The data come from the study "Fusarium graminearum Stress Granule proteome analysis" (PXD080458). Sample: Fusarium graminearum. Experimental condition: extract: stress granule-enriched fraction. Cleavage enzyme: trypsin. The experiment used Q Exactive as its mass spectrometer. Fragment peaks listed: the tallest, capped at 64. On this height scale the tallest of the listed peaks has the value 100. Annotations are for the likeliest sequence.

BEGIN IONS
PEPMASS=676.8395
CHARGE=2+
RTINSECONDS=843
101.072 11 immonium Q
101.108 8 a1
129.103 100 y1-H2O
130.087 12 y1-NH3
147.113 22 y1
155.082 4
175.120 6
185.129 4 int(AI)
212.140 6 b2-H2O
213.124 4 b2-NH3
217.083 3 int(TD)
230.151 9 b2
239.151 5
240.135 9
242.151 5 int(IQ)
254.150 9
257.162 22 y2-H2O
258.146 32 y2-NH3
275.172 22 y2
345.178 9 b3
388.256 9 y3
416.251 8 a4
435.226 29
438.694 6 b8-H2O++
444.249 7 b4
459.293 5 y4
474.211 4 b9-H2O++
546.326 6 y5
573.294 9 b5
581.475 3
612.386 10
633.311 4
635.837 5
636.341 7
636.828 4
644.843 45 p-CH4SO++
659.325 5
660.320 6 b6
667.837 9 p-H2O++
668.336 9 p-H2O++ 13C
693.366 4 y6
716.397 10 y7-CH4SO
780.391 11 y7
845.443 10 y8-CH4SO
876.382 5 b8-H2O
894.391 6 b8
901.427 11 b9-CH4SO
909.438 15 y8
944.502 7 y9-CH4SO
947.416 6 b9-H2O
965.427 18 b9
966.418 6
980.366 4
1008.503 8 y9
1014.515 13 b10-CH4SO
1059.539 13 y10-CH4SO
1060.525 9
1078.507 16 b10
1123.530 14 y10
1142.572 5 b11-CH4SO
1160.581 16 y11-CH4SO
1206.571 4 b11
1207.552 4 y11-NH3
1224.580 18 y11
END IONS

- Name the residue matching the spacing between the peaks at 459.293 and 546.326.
  Gap: 87.033 | Match: serine (S) | Residue mass: 87.032

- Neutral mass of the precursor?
  Take the m/z, subtract 1.00728, multiply what remains by 2, and you get 1351.664 Da.

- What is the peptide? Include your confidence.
  * KTDVESM(+15.99)SAIQK: 99%

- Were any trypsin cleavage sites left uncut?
  Missed sites: 1, after K1.

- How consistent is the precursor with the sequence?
  From the calculated m/z, 676.8399, an error of -0.7 ppm follows.